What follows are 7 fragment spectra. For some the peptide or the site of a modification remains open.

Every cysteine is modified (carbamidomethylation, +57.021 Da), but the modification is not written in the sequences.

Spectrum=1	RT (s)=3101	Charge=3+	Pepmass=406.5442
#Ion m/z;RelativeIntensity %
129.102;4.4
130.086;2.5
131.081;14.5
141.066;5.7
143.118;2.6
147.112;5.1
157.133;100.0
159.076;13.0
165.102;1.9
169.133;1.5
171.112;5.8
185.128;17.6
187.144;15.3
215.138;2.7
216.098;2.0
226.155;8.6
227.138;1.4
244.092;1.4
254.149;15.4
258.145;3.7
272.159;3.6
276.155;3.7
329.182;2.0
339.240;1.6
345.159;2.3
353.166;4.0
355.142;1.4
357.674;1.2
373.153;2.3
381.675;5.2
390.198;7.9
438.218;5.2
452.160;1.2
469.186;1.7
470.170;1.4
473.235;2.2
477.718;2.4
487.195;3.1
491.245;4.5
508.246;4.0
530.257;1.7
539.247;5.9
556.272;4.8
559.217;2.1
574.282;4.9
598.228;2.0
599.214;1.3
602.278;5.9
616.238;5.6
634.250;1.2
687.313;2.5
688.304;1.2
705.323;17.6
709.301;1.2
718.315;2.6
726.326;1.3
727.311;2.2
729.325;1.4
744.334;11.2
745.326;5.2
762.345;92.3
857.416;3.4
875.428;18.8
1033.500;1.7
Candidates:
#1 ALGTLGMT(-18.01)TNEK - high
Chemical formula: C51H88N14O18S
Order taken from the database: A1-L2, G3-T4
What each peak is:
mz,ion
129.102,y1-18
130.086,y1-17
131.081,int GT-28
141.066,int GT-18
143.118,int LG-28
147.112,y1
157.133,a2
159.076,int GT
171.112,int LG
185.128,b2
187.144,int TL-28
215.138,int TL
216.098,int TN
244.092,int NE
254.149,int LGT-18
258.145,y2-18
272.159,int LGT
276.155,y2
329.182,int GTLG
353.166,y6(2+)
373.153,int GMT(-18.01)T
381.675,y7(2+)
390.198,y3
438.218,y8(2+)
473.235,y4-18
491.245,y4
508.246,y10-18(2+)
556.272,y5-18
574.282,y5
687.313,y6-18
705.323,y6
744.334,y7-18
762.345,y7
857.416,y8-18
875.428,y8
1033.500,y10

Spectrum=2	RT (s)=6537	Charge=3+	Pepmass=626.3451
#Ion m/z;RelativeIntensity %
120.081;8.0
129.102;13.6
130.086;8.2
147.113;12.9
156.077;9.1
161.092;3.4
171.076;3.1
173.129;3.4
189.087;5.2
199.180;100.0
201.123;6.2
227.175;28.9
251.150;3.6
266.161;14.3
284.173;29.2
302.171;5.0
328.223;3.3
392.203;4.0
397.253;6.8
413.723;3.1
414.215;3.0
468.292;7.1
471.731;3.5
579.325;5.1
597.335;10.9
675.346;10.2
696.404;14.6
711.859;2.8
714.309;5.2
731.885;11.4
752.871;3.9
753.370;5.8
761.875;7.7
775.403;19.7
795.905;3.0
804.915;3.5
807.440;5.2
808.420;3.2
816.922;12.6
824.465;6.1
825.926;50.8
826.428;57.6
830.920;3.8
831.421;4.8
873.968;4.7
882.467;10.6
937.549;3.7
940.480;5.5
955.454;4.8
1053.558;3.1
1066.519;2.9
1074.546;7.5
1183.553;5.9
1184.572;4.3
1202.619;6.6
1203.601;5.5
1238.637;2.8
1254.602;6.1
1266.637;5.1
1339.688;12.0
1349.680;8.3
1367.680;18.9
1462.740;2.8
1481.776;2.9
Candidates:
#1 LLTSLFQDLQVEALHK, carrying a sodium ion in place of a proton (+21.982 Da) at an undetermined site - high
What each peak is:
mz,ion
120.081,F immonium
129.102,y1-18
130.086,y1-17
147.113,y1
161.092,int TS-28
171.076,int TS-18
173.129,int SL-28
189.087,int TS
199.180,a2
201.123,int SL
227.175,b2
251.150,int LH
266.161,y2-18
284.173,y2
302.171,int LTS
328.223,b3
397.253,y3
468.292,y4
579.325,y5-18
597.335,y5
675.346,y11(2+)
696.404,y6
731.885,y12(2+)
775.403,y13(2+)
807.440,y7-17
816.922,y14-18(2+)
824.465,y7
825.926,y14(2+)
826.428,y14(2+)+i
882.467,y15(2+)
937.549,y8
940.480,b8
1053.558,b9
1074.546,y9
1202.619,y10
1349.680,y11

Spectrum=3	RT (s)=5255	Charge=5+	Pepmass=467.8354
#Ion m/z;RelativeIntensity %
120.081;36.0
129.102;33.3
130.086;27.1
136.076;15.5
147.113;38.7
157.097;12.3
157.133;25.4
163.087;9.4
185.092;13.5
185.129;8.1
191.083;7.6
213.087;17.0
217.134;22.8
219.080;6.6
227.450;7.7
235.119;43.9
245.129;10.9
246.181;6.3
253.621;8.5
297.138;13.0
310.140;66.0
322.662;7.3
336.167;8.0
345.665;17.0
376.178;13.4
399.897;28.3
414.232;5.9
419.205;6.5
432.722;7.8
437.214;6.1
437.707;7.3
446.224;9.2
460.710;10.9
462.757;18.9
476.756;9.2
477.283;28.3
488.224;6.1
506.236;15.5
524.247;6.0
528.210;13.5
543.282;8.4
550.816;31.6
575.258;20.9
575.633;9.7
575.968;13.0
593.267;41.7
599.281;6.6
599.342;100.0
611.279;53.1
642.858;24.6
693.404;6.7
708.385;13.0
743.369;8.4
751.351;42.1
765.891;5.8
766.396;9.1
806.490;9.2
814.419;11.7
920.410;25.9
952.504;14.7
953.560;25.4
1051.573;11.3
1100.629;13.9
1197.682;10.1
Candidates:
#1 PHTTSSPPDMSPFFLRQYVK - very high
Chemical formula: C107H159N27O30S
Order taken from the database: P1-H2, R16-Y18
What each peak is:
mz,ion
120.081,F immonium
129.102,y1-18
130.086,y1-17
136.076,Y immonium
147.113,y1
157.097,int SP-28
185.092,int SP
191.083,int MS-28
213.087,int PD
217.134,int PF-28
219.080,int MS
235.119,b2
245.129,int PF
246.181,y2
253.621,b5-18(2+)
297.138,b6-18(2+)
310.140,int PPD
336.167,b3
345.665,b7-18(2+)
399.897,y9(3+)
419.205,b4-18
437.214,b4
460.710,b9(2+)
477.283,y7(2+)
506.236,b5-18
524.247,b5
528.210,int PPDMS
543.282,y13(3+)
550.816,y8(2+)
575.633,y14(3+)
575.968,y14(3+)+i
593.267,b6-18
599.342,y9(2+)
611.279,b6
642.858,y10(2+)
693.404,y5
708.385,y11(2+)
765.891,y12(2+)
766.396,y12(2+)+i
806.490,y6
814.419,y13(2+)
920.410,b9
953.560,y7
1100.629,y8
1197.682,y9

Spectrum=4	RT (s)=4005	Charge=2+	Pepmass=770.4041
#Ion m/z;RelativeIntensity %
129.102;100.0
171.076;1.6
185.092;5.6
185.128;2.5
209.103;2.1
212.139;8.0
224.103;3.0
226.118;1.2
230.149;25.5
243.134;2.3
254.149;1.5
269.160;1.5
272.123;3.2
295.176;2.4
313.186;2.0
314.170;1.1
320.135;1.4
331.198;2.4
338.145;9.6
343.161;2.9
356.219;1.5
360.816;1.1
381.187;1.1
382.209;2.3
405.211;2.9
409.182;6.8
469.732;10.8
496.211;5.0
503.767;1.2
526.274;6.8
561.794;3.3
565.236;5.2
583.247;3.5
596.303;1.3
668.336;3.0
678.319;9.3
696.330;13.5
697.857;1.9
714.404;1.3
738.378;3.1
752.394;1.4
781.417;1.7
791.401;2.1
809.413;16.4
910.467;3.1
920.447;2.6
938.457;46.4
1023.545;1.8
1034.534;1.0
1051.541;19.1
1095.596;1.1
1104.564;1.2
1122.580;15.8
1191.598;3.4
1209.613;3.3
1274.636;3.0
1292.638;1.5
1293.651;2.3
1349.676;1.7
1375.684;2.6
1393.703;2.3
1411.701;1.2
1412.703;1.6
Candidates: unknown

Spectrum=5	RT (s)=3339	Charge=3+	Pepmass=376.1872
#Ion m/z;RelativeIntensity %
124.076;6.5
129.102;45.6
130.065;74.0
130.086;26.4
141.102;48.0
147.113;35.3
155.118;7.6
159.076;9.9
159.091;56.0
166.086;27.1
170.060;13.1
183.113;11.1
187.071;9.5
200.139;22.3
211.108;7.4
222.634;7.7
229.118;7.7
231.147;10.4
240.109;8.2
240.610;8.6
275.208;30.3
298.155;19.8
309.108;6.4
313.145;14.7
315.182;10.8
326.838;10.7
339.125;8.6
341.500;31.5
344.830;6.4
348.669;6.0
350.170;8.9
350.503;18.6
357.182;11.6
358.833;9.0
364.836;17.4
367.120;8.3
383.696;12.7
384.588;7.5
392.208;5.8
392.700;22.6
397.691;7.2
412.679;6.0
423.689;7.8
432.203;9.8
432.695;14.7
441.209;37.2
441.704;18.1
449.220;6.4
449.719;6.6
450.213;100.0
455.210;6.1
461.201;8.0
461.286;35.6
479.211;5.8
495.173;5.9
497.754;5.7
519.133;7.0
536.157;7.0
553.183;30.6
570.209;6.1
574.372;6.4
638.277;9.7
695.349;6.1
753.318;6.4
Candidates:
#1 NLDADIWKK with an aluminium ion in place of three protons (+23.958 Da) (unlocalised) - high
What each peak is:
mz,ion
129.102,y1-18
130.086,y1-17
147.113,y1
159.076,int DA-28
159.091,W immonium
187.071,int DA
200.139,a2
211.108,b2-17
222.634,y3-17(2+)
229.118,int LD
231.147,y3(2+)
275.208,y2
315.182,int WK
348.669,y5-17(2+)
357.182,y5(2+)
383.696,y6-18(2+)
392.700,y6(2+)
441.209,y7-18(2+)
441.704,y7-17(2+)
450.213,y7(2+)
461.286,y3
497.754,y8-18(2+)
536.157,b5-17
553.183,b5
574.372,y4
695.349,y5-18

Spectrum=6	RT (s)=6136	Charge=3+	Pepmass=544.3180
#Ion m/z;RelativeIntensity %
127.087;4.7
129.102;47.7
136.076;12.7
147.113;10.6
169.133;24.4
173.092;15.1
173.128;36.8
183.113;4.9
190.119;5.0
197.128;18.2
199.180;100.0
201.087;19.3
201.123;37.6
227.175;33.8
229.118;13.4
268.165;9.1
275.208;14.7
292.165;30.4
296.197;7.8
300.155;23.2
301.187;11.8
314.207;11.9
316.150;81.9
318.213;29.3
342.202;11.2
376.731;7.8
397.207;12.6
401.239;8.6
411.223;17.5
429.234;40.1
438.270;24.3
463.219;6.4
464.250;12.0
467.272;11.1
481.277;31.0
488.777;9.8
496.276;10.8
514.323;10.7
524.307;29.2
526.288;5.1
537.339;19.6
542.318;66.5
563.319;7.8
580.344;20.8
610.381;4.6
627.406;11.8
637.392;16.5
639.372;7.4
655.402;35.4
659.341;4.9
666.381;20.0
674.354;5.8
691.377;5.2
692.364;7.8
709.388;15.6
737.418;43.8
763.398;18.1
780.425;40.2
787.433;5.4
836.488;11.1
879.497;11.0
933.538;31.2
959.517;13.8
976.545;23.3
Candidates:
#1 IISLDLPVAEVYK(+43.01)K - high
Chemical formula: C76H127N17O22
Order taken from the database: L4-D5
What each peak is:
mz,ion
129.102,y1-18
136.076,Y immonium
147.113,y1
169.133,int PV-28
173.092,int AE-28
173.128,int IS-28
183.113,int IS-18
197.128,int PV
199.180,a2
201.087,int AE
201.123,int IS
227.175,b2
229.118,int LD
268.165,int PVA
296.197,b3-18
300.155,int VAE
301.187,y2-17
314.207,b3
316.150,int SLD
318.213,y2
342.202,int LDL
397.207,int PVAE
429.234,int ISLD
463.219,int AEVY
464.250,y3-17
481.277,y3
488.777,y8(2+)
496.276,int PVAEV
514.323,a5
524.307,b5-18
542.318,b5
563.319,y4-17
580.344,y4
627.406,a6
637.392,b6-18
655.402,b6
659.341,int PVAEVY
691.377,y5-18
692.364,y5-17
709.388,y5
763.398,y6-17
780.425,y6
879.497,y7
959.517,y8-17
976.545,y8

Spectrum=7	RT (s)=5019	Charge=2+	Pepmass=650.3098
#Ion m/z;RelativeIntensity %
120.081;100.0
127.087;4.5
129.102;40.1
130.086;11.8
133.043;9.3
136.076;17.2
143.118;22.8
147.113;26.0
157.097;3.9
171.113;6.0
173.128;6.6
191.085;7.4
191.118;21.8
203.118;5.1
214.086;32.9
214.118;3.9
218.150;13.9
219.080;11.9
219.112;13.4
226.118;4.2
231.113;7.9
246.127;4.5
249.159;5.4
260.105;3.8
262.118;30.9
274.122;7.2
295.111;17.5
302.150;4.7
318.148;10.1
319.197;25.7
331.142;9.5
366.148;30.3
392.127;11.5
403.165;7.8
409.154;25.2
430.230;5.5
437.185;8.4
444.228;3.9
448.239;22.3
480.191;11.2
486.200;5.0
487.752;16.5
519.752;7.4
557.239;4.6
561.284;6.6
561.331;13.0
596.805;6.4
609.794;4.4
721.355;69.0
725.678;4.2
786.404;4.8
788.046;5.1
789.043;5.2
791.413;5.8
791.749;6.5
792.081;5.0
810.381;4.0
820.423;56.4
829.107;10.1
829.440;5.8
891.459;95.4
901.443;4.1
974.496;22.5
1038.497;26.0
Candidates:
#1 (+43.01)-AFM(+15.99)AVCIETAK - moderate
What each peak is:
mz,ion
120.081,F immonium
129.102,y1-18
130.086,y1-17
133.043,C(cam) immonium
143.118,int AV-28
147.113,y1
171.113,int AV
191.085,int M(+15.99)A-28
218.150,y2
219.080,int M(+15.99)A
246.127,int CI-28
260.105,int VC
262.118,b2
274.122,int CI
295.111,int FM(+15.99)
318.148,int M(+15.99)AV
319.197,y3
331.142,int AVC
366.148,int FM(+15.99)A
403.165,int CIE
409.154,b3
430.230,y4-18
444.228,int AVCI
448.239,y4
480.191,b4
487.752,y9-64(2+)
519.752,y9(2+)
721.355,y6
820.423,y7
891.459,y8
974.496,y9-64
1038.497,y9

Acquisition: The peptides come from proteins digested with trypsin. Spectra were acquired by HCD fragmentation; the instrument was Orbitrap Exploris 480.